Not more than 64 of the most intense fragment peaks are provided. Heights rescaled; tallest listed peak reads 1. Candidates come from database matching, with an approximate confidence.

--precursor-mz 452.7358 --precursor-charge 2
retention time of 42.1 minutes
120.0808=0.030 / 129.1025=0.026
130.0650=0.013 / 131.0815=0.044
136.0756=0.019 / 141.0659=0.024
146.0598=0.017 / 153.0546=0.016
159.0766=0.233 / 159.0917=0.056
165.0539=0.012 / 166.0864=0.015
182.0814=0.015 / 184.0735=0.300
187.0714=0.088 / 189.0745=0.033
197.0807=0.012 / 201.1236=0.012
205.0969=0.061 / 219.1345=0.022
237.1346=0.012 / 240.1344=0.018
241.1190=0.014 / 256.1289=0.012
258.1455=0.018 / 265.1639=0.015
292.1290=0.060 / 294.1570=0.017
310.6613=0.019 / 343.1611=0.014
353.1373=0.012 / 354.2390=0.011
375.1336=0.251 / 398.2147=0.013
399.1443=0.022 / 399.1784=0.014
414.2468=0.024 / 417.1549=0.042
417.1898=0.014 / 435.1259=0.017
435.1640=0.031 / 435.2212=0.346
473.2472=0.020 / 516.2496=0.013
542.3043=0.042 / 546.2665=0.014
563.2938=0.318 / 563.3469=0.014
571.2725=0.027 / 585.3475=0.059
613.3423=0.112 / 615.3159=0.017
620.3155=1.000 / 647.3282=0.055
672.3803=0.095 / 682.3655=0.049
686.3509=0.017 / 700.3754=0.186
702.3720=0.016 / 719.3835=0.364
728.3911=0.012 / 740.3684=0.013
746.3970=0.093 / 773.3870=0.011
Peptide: SAVRAGASW (confidence 0.99)
PTMs: none | Elemental formula: C39H61N13O12 | Monoisotopic mass: 903.4563 Da | Explained intensity: 27% | Bonds covered: 6 of 8 | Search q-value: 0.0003
Marked peaks: 159.0766 b2 | 700.3754 b8 | 613.3423 b7 | 672.3803 a8 | 746.3970 y7 | 205.0969 y1 | 292.1290 y2 | 585.3475 a7 | 159.0917 W immonium | 647.3282 y6 | 682.3655 b8-H2O | 131.0815 a2 | 542.3043 b6 | 414.2468 b4 | 141.0659 b2-H2O | 240.1344 b3-H2O | 258.1455 b3 | 728.3911 y7-H2O
Probable second peptide in the scan: DAVGPRSGF/2 at m/z 453.23, with 166.0864 y1 | 187.0714 b2 | 343.1611 b4 | 563.2938 y5 | 620.3155 y6 | 719.3835 y7 | 740.3684 b8

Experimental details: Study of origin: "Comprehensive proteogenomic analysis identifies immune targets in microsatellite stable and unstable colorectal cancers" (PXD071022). Origin (species): Homo sapiens. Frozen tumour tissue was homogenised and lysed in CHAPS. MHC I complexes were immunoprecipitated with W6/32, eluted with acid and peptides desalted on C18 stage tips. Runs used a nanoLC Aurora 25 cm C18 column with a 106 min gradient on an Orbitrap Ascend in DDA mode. The peptides under study were measured in the absence of a protease digestion step. The mass spectrometer was Orbitrap Ascend.